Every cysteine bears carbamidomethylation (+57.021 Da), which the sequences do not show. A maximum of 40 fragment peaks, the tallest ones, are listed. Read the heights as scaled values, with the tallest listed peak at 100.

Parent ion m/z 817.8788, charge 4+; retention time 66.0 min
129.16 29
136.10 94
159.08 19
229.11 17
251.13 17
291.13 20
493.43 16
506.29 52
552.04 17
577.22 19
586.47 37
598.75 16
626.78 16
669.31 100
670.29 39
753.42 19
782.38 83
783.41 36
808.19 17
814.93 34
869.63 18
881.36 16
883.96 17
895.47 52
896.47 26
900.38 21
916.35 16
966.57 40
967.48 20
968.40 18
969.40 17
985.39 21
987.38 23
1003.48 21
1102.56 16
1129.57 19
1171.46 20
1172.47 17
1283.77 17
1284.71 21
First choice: SPHWGSTYSVSVVETDYDQ[Deamidated]YALLYSQGSK (65%); alternatively SPHWGSTYSVSVVETDYDQYALLYSQGSK selected as M+1 (15%)
Deamidation and a 13C precursor both add about 1 Da.
Precursor neutral mass: 3267.486 Da
Assigned peaks (top candidate):
mz,ion
129.16,y1-H2O
136.10,Y immonium
159.08,W immonium
291.13,y3
506.29,y5
552.04,b10 2+
669.31,y6
670.29,y6 isotope
753.42,b7
782.38,y7
783.41,y7 isotope
895.47,y8
896.47,y8 isotope
916.35,b8
966.57,y9
967.48,y9 isotope
985.39,b9-H2O
1003.48,b9
1102.56,b10
1129.57,y10
1171.46,b11-H2O
1172.47,b11-H2O isotope

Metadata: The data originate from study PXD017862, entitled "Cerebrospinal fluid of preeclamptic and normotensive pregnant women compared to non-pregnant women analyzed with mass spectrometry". Organism of origin: Homo sapiens. The sample: material: cerebrospinal fluid. The protease here was trypsin. Run on Orbitrap Fusion Lumos, fragmented with HCD. Low-resolution MS/MS; allow 0.5 m/z on fragment masses.